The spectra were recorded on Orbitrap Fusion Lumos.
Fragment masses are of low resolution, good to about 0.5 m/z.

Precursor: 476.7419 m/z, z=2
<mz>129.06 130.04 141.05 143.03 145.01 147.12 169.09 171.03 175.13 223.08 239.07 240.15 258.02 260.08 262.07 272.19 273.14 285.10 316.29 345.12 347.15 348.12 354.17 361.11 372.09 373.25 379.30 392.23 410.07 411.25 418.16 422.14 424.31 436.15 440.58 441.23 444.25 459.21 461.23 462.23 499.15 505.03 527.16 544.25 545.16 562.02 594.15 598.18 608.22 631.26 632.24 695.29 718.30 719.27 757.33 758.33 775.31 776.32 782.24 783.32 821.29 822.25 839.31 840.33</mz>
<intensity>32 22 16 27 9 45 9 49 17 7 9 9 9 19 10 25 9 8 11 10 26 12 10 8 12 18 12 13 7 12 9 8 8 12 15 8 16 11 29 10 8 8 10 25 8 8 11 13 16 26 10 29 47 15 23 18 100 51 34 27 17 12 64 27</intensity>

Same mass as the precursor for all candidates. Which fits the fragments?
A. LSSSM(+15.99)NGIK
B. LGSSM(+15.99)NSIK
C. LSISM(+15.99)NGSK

Answer: B (LGSSM(+15.99)NSIK). Tally of matched b and y ions: 3 for A, 12 for B and 3 for C.

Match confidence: 99%
Ions assigned: y1-H2O 129.06; a2 143.03; y1 147.12; b2 171.03; b3-H2O 240.15; b3 258.02; y2 260.08; b4 345.12; y3 347.15; y4 461.23; y4 13C 462.23; y5 608.22; y6 695.29; y7 782.24; y8-H2O 821.29; y8 839.31; y8 13C 840.33